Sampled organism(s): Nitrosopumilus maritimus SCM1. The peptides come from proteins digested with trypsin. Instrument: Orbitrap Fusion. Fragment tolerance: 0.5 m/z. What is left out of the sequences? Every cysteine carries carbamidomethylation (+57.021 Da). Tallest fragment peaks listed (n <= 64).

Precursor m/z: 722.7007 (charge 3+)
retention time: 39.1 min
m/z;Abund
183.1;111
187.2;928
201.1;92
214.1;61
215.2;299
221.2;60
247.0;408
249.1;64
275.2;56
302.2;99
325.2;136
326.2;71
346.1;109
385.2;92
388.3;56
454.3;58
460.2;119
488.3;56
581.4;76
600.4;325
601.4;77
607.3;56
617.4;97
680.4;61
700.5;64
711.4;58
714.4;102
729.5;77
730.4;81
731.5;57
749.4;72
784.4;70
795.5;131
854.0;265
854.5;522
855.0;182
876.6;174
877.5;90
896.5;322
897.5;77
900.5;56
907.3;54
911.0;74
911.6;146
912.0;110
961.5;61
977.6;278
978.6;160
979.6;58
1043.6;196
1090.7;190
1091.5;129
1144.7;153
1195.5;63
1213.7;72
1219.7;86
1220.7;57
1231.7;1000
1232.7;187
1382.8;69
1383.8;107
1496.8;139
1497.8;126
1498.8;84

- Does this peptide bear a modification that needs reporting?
  No, none.

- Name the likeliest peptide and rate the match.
  #1 MDVNPINYELTFEPDLKK, very high

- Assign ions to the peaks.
  247.0 is b2; 275.2 is y2; 346.1 is b3; 388.3 is y3; 460.2 is b4; 600.4 is y5; 711.4 is y6-H2O; 729.5 is y6; 784.4 is b7; 854.0 is y14++; 876.6 is y7; 877.5 is y7 M+1; 911.0 is y15++; 977.6 is y8; 978.6 is y8 M+1; 1090.7 is y9; 1091.5 is y9 M+1; 1219.7 is y10; 1220.7 is y10 M+1; 1382.8 is y11; 1496.8 is y12; 1497.8 is y12 M+1

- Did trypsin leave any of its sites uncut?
  Number missed: 1, directly after K17.

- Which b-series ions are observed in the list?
  b2, b3, b4 and b7.